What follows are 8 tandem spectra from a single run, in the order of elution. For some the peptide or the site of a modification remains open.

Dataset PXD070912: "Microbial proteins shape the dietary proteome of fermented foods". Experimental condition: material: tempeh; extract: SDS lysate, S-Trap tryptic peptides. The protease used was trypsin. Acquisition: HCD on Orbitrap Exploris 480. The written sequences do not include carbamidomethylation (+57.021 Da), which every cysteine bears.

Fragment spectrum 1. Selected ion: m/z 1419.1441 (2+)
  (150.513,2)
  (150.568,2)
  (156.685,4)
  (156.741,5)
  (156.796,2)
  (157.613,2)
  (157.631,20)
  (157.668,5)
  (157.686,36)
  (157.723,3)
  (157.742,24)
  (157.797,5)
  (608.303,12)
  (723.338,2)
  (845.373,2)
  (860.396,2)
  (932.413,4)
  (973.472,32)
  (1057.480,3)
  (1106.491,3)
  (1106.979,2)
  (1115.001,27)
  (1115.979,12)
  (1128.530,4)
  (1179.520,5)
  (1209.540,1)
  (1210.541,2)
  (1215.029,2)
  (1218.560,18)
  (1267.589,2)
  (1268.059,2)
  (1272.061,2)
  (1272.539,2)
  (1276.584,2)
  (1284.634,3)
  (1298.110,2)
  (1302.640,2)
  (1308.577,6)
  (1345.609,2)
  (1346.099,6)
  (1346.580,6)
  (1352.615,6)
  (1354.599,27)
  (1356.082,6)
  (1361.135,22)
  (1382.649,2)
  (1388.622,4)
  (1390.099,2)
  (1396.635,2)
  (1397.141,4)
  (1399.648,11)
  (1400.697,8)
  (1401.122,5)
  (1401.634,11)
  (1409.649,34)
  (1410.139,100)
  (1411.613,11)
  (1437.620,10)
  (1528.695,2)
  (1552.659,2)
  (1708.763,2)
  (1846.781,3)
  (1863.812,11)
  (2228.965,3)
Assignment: DIGDINRTNERDEGYDLHDEANFK as its M+1 isotope (99%)
Molecular formula: C118H178N36O46; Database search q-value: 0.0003; Order taken from the database: I2-D4, I5-E10, G14-D16
Marked peaks:
  (150.513,2) [none]
  (150.568,2) [none]
  (156.685,4) [none]
  (156.741,5) [none]
  (156.796,2) [none]
  (157.613,2) [none]
  (157.631,20) [none]
  (157.668,5) [none]
  (157.686,36) [none]
  (157.723,3) [none]
  (157.742,24) [none]
  (157.797,5) [none]
  (608.303,12) [y5]
  (723.338,2) [y6]
  (845.373,2) [none]
  (860.396,2) [y7]
  (932.413,4) [b16++]
  (973.472,32) [y8]
  (1057.480,3) [b18++]
  (1106.491,3) [b19-NH3++]
  (1106.979,2) [none]
  (1115.001,27) [b19++]
  (1115.979,12) [none]
  (1128.530,4) [b10]
  (1179.520,5) [b20++]
  (1209.540,1) [y20-H2O++]
  (1210.541,2) [none]
  (1215.029,2) [b21++]
  (1218.560,18) [y20++]
  (1267.589,2) [b11-NH3]
  (1268.059,2) [none]
  (1272.061,2) [b22++]
  (1272.539,2) [none]
  (1276.584,2) [none]
  (1284.634,3) [b11]
  (1298.110,2) [none]
  (1302.640,2) [none]
  (1308.577,6) [y11]
  (1345.609,2) [b23++]
  (1346.099,6) [b23++ iso1]
  (1346.580,6) [none]
  (1352.615,6) [y23-NH3++]
  (1354.599,27) [none]
  (1356.082,6) [none]
  (1361.135,22) [y23++]
  (1382.649,2) [b12-NH3]
  (1388.622,4) [none]
  (1390.099,2) [none]
  (1396.635,2) [none]
  (1397.141,4) [none]
  (1399.648,11) [b12]
  (1400.697,8) [none]
  (1401.122,5) [none]
  (1401.634,11) [none]
  (1409.649,34) [precursor-H2O++]
  (1410.139,100) [precursor-NH3++]
  (1411.613,11) [none]
  (1437.620,10) [y12]
  (1528.695,2) [b13]
  (1552.659,2) [y13]
  (1708.763,2) [y14]
  (1846.781,3) [b16-NH3]
  (1863.812,11) [b16]
  (2228.965,3) [b19]

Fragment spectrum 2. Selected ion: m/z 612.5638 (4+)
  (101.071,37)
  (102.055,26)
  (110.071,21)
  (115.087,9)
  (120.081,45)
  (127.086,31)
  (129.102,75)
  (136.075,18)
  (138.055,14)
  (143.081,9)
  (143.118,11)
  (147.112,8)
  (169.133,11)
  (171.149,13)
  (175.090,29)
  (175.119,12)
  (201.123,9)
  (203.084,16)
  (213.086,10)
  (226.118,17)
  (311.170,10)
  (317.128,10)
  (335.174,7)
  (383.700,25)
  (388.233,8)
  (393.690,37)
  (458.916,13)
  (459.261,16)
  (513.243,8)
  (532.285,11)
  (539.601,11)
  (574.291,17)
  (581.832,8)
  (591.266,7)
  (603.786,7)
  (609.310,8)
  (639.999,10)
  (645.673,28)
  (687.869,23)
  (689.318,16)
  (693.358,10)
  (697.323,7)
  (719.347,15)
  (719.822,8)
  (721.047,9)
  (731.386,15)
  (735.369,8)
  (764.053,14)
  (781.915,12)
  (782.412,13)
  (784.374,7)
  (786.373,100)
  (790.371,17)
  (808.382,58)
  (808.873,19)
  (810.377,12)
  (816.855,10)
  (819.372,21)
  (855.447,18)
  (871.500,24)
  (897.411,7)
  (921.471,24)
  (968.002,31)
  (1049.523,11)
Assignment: AMNPVPQFTSPDYKPSNKLQGK (90%)
Molecular formula: C109H171N29O33S; Precursor mass error: -2.2 ppm; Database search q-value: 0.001; Order taken from the database: A1-M2, P4-V5, P6-Q7, P11-D12, Y13-K14, P15-G21
Marked peaks:
  (101.071,37) [imm(Q)]
  (102.055,26) [none]
  (110.071,21) [none]
  (115.087,9) [none]
  (120.081,45) [imm(F)]
  (127.086,31) [none]
  (129.102,75) [y1-H2O]
  (136.075,18) [imm(Y)]
  (138.055,14) [none]
  (143.081,9) [none]
  (143.118,11) [none]
  (147.112,8) [y1]
  (169.133,11) [none]
  (171.149,13) [none]
  (175.090,29) [a2]
  (175.119,12) [none]
  (201.123,9) [none]
  (203.084,16) [b2]
  (213.086,10) [none]
  (226.118,17) [none]
  (311.170,10) [internal NPV]
  (317.128,10) [b3]
  (335.174,7) [none]
  (383.700,25) [none]
  (388.233,8) [none]
  (393.690,37) [none]
  (458.916,13) [y12+++]
  (459.261,16) [none]
  (513.243,8) [b5]
  (532.285,11) [none]
  (539.601,11) [none]
  (574.291,17) [none]
  (581.832,8) [y10++]
  (591.266,7) [none]
  (603.786,7) [none]
  (609.310,8) [none]
  (639.999,10) [none]
  (645.673,28) [y17+++]
  (687.869,23) [y12++]
  (689.318,16) [none]
  (693.358,10) [none]
  (697.323,7) [none]
  (719.347,15) [none]
  (719.822,8) [none]
  (721.047,9) [none]
  (731.386,15) [y13++]
  (735.369,8) [none]
  (764.053,14) [none]
  (781.915,12) [y14++]
  (782.412,13) [y14++ iso1]
  (784.374,7) [none]
  (786.373,100) [none]
  (790.371,17) [none]
  (808.382,58) [none]
  (808.873,19) [none]
  (810.377,12) [none]
  (816.855,10) [none]
  (819.372,21) [none]
  (855.447,18) [y15++]
  (871.500,24) [y8]
  (897.411,7) [none]
  (921.471,24) [none]
  (968.002,31) [y17++]
  (1049.523,11) [b19-H2O++]

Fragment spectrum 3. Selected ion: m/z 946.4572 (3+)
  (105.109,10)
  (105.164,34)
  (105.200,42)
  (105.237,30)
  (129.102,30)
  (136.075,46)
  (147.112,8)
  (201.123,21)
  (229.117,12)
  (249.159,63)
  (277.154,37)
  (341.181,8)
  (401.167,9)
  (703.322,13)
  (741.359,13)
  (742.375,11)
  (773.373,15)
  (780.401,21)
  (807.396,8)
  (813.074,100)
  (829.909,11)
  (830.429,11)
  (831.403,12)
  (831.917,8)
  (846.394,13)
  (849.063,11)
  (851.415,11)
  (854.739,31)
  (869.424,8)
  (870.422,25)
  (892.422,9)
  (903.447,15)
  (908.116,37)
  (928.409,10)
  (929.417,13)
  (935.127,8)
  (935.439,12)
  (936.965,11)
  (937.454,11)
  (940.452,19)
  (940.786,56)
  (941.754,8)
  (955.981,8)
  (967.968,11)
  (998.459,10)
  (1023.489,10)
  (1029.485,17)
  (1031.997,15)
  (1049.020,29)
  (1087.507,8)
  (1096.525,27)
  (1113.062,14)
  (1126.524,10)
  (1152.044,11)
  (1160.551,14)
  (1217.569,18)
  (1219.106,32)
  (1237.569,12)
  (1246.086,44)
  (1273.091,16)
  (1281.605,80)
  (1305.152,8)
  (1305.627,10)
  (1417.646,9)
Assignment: DLGDPDKGENHARPVLGGNDTFPYPR (90%)
Molecular formula: C123H185N37O41; Precursor mass error: -1.1 ppm; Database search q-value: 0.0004; Order taken from the database: P5-D6, G8-E9, N10-H11, A12-R13, P14-D20, T21-R26
Marked peaks:
  (105.109,10) [none]
  (105.164,34) [none]
  (105.200,42) [none]
  (105.237,30) [none]
  (129.102,30) [none]
  (136.075,46) [imm(Y)]
  (147.112,8) [none]
  (201.123,21) [a2]
  (229.117,12) [b2]
  (249.159,63) [none]
  (277.154,37) [none]
  (341.181,8) [internal PDK]
  (401.167,9) [b4]
  (703.322,13) [b13++]
  (741.359,13) [none]
  (742.375,11) [none]
  (773.373,15) [none]
  (780.401,21) [y6]
  (807.396,8) [none]
  (813.074,100) [none]
  (829.909,11) [none]
  (830.429,11) [y15++]
  (831.403,12) [none]
  (831.917,8) [none]
  (846.394,13) [none]
  (849.063,11) [none]
  (851.415,11) [y23+++]
  (854.739,31) [none]
  (869.424,8) [none]
  (870.422,25) [y24+++]
  (892.422,9) [none]
  (903.447,15) [none]
  (908.116,37) [y25+++]
  (928.409,10) [none]
  (929.417,13) [none]
  (935.127,8) [none]
  (935.439,12) [none]
  (936.965,11) [none]
  (937.454,11) [none]
  (940.452,19) [precursor-H2O+++]
  (940.786,56) [precursor-NH3+++]
  (941.754,8) [none]
  (955.981,8) [y17++]
  (967.968,11) [none]
  (998.459,10) [none]
  (1023.489,10) [none]
  (1029.485,17) [b20++]
  (1031.997,15) [none]
  (1049.020,29) [y19++]
  (1087.507,8) [none]
  (1096.525,27) [none]
  (1113.062,14) [y20++]
  (1126.524,10) [none]
  (1152.044,11) [none]
  (1160.551,14) [none]
  (1217.569,18) [none]
  (1219.106,32) [y22++]
  (1237.569,12) [none]
  (1246.086,44) [none]
  (1273.091,16) [none]
  (1281.605,80) [none]
  (1305.152,8) [y24++]
  (1305.627,10) [none]
  (1417.646,9) [none]

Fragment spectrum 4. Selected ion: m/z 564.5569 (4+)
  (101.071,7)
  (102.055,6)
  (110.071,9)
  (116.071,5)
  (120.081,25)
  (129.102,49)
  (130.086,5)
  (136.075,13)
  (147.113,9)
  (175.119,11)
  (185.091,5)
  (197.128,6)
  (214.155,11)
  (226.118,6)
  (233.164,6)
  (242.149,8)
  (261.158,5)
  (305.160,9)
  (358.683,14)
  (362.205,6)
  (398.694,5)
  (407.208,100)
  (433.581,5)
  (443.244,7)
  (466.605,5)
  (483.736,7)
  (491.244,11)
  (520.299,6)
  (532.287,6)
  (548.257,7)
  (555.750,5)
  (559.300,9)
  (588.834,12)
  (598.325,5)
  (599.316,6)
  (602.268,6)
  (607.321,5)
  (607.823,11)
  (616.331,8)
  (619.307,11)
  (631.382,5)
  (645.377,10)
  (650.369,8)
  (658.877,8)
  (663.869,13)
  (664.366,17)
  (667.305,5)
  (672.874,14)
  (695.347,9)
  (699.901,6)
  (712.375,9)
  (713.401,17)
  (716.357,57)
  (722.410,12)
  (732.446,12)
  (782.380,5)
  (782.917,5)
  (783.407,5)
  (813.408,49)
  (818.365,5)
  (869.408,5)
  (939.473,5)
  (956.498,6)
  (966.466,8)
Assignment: not identified

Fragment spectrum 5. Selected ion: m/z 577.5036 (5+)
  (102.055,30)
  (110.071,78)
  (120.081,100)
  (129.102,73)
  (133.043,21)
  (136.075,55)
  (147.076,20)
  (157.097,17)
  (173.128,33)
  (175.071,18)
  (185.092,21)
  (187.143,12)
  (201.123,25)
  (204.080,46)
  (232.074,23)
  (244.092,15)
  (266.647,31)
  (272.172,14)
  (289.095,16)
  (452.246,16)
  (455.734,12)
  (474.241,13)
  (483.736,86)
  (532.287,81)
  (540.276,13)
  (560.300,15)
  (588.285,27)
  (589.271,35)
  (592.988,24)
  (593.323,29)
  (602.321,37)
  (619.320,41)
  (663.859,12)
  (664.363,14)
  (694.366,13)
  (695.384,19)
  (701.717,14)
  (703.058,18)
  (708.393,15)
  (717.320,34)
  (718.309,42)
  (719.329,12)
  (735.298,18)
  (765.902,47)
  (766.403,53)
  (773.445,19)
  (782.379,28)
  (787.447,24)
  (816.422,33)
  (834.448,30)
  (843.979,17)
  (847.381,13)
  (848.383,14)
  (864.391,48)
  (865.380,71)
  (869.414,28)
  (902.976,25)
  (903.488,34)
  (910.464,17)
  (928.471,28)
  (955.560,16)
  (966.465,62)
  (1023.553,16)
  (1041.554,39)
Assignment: CAGVTVSKLTLN(-17.03)RNGLHLPSYSPYPR (20%); CAGVTVSKLTLNRN(-17.03)GLHLPSYSPYPR (20%)
The site of the modification is ambiguous.
Marked peaks (best match):
  (102.055,30) [none]
  (110.071,78) [imm(H)]
  (120.081,100) [none]
  (129.102,73) [none]
  (133.043,21) [a1]
  (136.075,55) [imm(Y)]
  (147.076,20) [none]
  (157.097,17) [none]
  (173.128,33) [none]
  (175.071,18) [none]
  (185.092,21) [none]
  (187.143,12) [none]
  (201.123,25) [none]
  (204.080,46) [a2]
  (232.074,23) [b2]
  (244.092,15) [none]
  (266.647,31) [y4++]
  (272.172,14) [y2]
  (289.095,16) [b3]
  (452.246,16) [none]
  (455.734,12) [none]
  (474.241,13) [none]
  (483.736,86) [y8++]
  (532.287,81) [y4]
  (540.276,13) [y9++]
  (560.300,15) [none]
  (588.285,27) [b6]
  (589.271,35) [none]
  (592.988,24) [none]
  (593.323,29) [none]
  (602.321,37) [b17+++]
  (619.320,41) [y5]
  (663.859,12) [none]
  (664.363,14) [none]
  (694.366,13) [y18+++]
  (695.384,19) [none]
  (701.717,14) [none]
  (703.058,18) [none]
  (708.393,15) [none]
  (717.320,34) [none]
  (718.309,42) [none]
  (719.329,12) [none]
  (735.298,18) [none]
  (765.902,47) [none]
  (766.403,53) [none]
  (773.445,19) [none]
  (782.379,28) [y6]
  (787.447,24) [none]
  (816.422,33) [none]
  (834.448,30) [b16++]
  (843.979,17) [none]
  (847.381,13) [none]
  (848.383,14) [none]
  (864.391,48) [none]
  (865.380,71) [none]
  (869.414,28) [y7]
  (902.976,25) [b17++]
  (903.488,34) [none]
  (910.464,17) [none]
  (928.471,28) [none]
  (955.560,16) [none]
  (966.465,62) [y8]
  (1023.553,16) [none]
  (1041.554,39) [none]

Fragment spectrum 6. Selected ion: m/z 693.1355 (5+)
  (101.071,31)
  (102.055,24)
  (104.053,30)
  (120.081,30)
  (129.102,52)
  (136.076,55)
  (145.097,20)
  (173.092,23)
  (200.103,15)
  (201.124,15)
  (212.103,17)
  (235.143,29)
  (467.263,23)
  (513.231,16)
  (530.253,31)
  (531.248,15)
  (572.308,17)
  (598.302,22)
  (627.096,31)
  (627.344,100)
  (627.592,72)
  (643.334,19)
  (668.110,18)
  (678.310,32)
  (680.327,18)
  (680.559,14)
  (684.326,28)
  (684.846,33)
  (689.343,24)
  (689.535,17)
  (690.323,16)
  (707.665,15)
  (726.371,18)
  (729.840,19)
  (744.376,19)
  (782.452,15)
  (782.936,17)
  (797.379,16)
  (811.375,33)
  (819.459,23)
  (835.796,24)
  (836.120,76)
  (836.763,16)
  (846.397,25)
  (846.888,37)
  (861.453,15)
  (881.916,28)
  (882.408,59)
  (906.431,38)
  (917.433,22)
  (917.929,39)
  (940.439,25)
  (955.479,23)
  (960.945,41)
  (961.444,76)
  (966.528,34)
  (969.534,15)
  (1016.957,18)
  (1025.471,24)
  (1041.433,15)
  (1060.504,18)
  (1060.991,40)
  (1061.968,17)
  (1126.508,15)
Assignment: ATGSNVITPGGLAAMAQSAAAYN(+0.98)ADCKHDQDKVK (50%); ATGSNVITPGGLAAMAQSAAAYNADCKHDQ(+0.98)DKVK (20%)
The site of the modification is ambiguous.
Marked peaks (best match):
  (101.071,31) [imm(Q)]
  (102.055,24) [none]
  (104.053,30) [imm(M)]
  (120.081,30) [none]
  (129.102,52) [y1-H2O]
  (136.076,55) [imm(Y)]
  (145.097,20) [a2]
  (173.092,23) [b2]
  (200.103,15) [none]
  (201.124,15) [none]
  (212.103,17) [b3-H2O]
  (235.143,29) [none]
  (467.263,23) [internal PGGLAA]
  (513.231,16) [b6-NH3]
  (530.253,31) [b6]
  (531.248,15) [none]
  (572.308,17) [none]
  (598.302,22) [none]
  (627.096,31) [none]
  (627.344,100) [none]
  (627.592,72) [none]
  (643.334,19) [b7]
  (668.110,18) [none]
  (678.310,32) [none]
  (680.327,18) [none]
  (680.559,14) [none]
  (684.326,28) [none]
  (684.846,33) [none]
  (689.343,24) [none]
  (689.535,17) [precursor-H2O^5]
  (690.323,16) [none]
  (707.665,15) [y19+++]
  (726.371,18) [b8-H2O]
  (729.840,19) [y12++]
  (744.376,19) [b8]
  (782.452,15) [none]
  (782.936,17) [none]
  (797.379,16) [none]
  (811.375,33) [y13++]
  (819.459,23) [none]
  (835.796,24) [none]
  (836.120,76) [none]
  (836.763,16) [none]
  (846.397,25) [none]
  (846.888,37) [y14++]
  (861.453,15) [none]
  (881.916,28) [none]
  (882.408,59) [y15++]
  (906.431,38) [none]
  (917.433,22) [none]
  (917.929,39) [y16++]
  (940.439,25) [y27+++]
  (955.479,23) [b11]
  (960.945,41) [none]
  (961.444,76) [y17++]
  (966.528,34) [none]
  (969.534,15) [none]
  (1016.957,18) [y18-NH3++]
  (1025.471,24) [y18++]
  (1041.433,15) [none]
  (1060.504,18) [none]
  (1060.991,40) [y19++]
  (1061.968,17) [none]
  (1126.508,15) [y20++]

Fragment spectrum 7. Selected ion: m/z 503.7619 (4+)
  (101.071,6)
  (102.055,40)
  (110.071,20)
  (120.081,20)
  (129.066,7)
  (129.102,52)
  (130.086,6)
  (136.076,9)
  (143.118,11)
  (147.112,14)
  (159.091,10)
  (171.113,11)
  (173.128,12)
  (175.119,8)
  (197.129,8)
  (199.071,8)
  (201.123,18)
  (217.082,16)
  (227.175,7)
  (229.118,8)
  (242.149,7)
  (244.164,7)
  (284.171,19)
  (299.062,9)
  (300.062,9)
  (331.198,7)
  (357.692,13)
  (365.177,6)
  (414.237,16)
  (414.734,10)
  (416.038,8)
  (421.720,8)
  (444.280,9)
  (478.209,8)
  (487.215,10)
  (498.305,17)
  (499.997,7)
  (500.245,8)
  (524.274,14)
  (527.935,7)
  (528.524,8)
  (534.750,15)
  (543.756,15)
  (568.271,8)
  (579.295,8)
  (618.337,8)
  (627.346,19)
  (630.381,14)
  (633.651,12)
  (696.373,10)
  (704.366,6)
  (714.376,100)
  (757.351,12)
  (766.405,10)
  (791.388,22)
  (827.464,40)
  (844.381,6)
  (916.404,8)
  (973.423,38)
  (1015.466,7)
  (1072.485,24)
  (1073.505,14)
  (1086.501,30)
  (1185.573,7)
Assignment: EDKIDILVELTGHTAN(+0.98)N(+0.98)K (25%); SLQFLDLSDNLFSSSLPK as its M+1 isotope (5%)
The evidence is split between these peptides.
Marked peaks (best match):
  (101.071,6) [none]
  (102.055,40) [a1]
  (110.071,20) [imm(H)]
  (120.081,20) [none]
  (129.066,7) [none]
  (129.102,52) [y1-H2O]
  (130.086,6) [y1-NH3]
  (136.076,9) [none]
  (143.118,11) [none]
  (147.112,14) [y1]
  (159.091,10) [none]
  (171.113,11) [none]
  (173.128,12) [none]
  (175.119,8) [none]
  (197.129,8) [none]
  (199.071,8) [none]
  (201.123,18) [none]
  (217.082,16) [a2]
  (227.175,7) [none]
  (229.118,8) [none]
  (242.149,7) [none]
  (244.164,7) [none]
  (284.171,19) [none]
  (299.062,9) [none]
  (300.062,9) [none]
  (331.198,7) [none]
  (357.692,13) [b6++]
  (365.177,6) [none]
  (414.237,16) [none]
  (414.734,10) [none]
  (416.038,8) [none]
  (421.720,8) [none]
  (444.280,9) [none]
  (478.209,8) [none]
  (487.215,10) [none]
  (498.305,17) [none]
  (499.997,7) [none]
  (500.245,8) [none]
  (524.274,14) [none]
  (527.935,7) [none]
  (528.524,8) [none]
  (534.750,15) [y10-H2O++]
  (543.756,15) [y10++]
  (568.271,8) [none]
  (579.295,8) [none]
  (618.337,8) [none]
  (627.346,19) [none]
  (630.381,14) [none]
  (633.651,12) [none]
  (696.373,10) [none]
  (704.366,6) [none]
  (714.376,100) [b6]
  (757.351,12) [none]
  (766.405,10) [none]
  (791.388,22) [none]
  (827.464,40) [b7]
  (844.381,6) [y8]
  (916.404,8) [none]
  (973.423,38) [none]
  (1015.466,7) [none]
  (1072.485,24) [none]
  (1073.505,14) [none]
  (1086.501,30) [y10]
  (1185.573,7) [y11]

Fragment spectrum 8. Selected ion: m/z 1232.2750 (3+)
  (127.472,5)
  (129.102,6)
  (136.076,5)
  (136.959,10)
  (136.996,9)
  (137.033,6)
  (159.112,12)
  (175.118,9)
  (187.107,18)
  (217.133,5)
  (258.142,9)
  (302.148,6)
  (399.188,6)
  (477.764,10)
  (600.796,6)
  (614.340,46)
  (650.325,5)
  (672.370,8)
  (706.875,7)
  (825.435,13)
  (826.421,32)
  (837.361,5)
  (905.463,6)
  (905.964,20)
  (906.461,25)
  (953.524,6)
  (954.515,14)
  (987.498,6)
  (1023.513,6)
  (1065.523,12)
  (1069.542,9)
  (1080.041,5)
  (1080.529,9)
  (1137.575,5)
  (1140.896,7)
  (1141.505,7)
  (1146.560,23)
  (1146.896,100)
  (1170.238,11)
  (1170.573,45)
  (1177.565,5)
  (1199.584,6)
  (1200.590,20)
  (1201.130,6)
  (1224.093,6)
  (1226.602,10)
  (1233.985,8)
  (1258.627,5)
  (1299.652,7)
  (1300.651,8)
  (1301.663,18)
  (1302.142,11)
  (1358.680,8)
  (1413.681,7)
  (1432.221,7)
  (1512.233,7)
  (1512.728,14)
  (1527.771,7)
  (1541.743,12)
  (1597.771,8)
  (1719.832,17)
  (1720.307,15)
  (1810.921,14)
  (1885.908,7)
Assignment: SVAPFGLCFNSNKIN(+0.98)AYPSVDLVMDKPN(+0.98)GPVWR (75%); SVAPFGLCFNSN(+0.98)KINAYPSVDLVMDKPN(+0.98)GPVWR (15%)
The site of the modification is ambiguous.
Marked peaks (best match):
  (127.472,5) [none]
  (129.102,6) [none]
  (136.076,5) [imm(Y)]
  (136.959,10) [none]
  (136.996,9) [none]
  (137.033,6) [none]
  (159.112,12) [a2]
  (175.118,9) [y1]
  (187.107,18) [b2]
  (217.133,5) [none]
  (258.142,9) [b3]
  (302.148,6) [internal PFG]
  (399.188,6) [internal PSVD]
  (477.764,10) [y8++]
  (600.796,6) [y10++]
  (614.340,46) [y5]
  (650.325,5) [y11++]
  (672.370,8) [b7]
  (706.875,7) [y12++]
  (825.435,13) [none]
  (826.421,32) [y7]
  (837.361,5) [none]
  (905.463,6) [none]
  (905.964,20) [y16++]
  (906.461,25) [y16++ iso1]
  (953.524,6) [none]
  (954.515,14) [y8]
  (987.498,6) [y17++]
  (1023.513,6) [none]
  (1065.523,12) [none]
  (1069.542,9) [y9]
  (1080.041,5) [none]
  (1080.529,9) [y19++]
  (1137.575,5) [none]
  (1140.896,7) [none]
  (1141.505,7) [none]
  (1146.560,23) [y30+++]
  (1146.896,100) [none]
  (1170.238,11) [y31+++]
  (1170.573,45) [y31+++ iso1]
  (1177.565,5) [none]
  (1199.584,6) [none]
  (1200.590,20) [y10]
  (1201.130,6) [y21++]
  (1224.093,6) [none]
  (1226.602,10) [precursor-NH3+++]
  (1233.985,8) [none]
  (1258.627,5) [none]
  (1299.652,7) [y11]
  (1300.651,8) [y11 iso1]
  (1301.663,18) [y23++]
  (1302.142,11) [none]
  (1358.680,8) [y24++]
  (1413.681,7) [none]
  (1432.221,7) [y25++]
  (1512.233,7) [y26++]
  (1512.728,14) [y26++ iso1]
  (1527.771,7) [y13]
  (1541.743,12) [none]
  (1597.771,8) [none]
  (1719.832,17) [none]
  (1720.307,15) [none]
  (1810.921,14) [y16]
  (1885.908,7) [none]